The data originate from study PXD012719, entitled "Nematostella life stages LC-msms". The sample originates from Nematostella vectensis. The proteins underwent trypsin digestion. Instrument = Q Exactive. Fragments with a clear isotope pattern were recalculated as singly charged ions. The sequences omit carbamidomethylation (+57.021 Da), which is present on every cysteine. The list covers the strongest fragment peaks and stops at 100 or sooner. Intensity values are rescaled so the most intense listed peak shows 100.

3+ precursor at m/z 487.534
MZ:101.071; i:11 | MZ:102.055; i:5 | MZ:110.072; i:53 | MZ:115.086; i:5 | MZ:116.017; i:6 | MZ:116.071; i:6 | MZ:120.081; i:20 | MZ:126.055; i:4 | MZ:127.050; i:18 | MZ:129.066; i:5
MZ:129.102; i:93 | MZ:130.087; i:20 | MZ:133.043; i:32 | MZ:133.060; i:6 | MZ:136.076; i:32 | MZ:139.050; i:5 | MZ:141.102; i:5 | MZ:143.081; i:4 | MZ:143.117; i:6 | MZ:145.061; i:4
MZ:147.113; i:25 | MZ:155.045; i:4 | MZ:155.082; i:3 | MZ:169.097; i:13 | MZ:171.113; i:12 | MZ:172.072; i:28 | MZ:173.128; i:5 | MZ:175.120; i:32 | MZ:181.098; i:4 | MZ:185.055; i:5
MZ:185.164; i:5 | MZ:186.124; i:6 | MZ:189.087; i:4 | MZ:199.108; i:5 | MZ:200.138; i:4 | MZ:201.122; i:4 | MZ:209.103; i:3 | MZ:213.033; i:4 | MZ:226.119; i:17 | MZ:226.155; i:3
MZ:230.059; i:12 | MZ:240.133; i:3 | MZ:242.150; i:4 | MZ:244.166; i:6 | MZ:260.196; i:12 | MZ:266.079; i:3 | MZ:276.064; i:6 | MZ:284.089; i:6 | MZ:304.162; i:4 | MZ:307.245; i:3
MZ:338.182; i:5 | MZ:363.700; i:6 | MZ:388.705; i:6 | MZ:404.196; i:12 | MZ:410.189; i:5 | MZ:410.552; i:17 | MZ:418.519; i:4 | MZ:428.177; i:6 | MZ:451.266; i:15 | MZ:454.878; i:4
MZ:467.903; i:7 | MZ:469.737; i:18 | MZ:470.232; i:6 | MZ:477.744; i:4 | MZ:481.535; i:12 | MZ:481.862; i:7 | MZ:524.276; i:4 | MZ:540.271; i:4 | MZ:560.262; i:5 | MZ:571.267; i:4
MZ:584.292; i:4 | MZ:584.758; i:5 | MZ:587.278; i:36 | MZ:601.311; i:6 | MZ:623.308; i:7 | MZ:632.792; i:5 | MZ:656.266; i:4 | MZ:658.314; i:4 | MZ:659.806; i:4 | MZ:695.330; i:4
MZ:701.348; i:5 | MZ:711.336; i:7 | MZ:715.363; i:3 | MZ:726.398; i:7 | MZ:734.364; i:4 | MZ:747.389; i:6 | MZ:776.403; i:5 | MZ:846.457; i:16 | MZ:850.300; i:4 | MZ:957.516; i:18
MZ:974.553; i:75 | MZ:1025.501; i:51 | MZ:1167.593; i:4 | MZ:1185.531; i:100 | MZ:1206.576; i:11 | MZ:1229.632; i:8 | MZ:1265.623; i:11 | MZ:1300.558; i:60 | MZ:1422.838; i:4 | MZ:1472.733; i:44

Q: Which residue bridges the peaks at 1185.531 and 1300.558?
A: The peaks are 115.027 apart, matching aspartate (D) with residue mass 115.027.

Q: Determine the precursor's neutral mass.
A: Subtract 1.00728 from the m/z and multiply the result by 3: 1459.580 Da.

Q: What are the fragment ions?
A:
* 102.055 = immonium E
* 133.043 = a1
* 136.076 = immonium Y
* 175.120 = y1
* 276.064 = b2
* 338.182 = y2
* 451.266 = y3
* 469.737 = y7++
* 481.535 = precursor-H2O+++
* 481.862 = precursor-NH3+++
* 584.758 = y9-NH3++
* 695.330 = y5
* 1025.501 = y8
* 1185.531 = y9
* 1300.558 = y10

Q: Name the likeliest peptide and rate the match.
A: CDCSSREDIYR
Probability correct: 0.99
Not ruled out: nothing close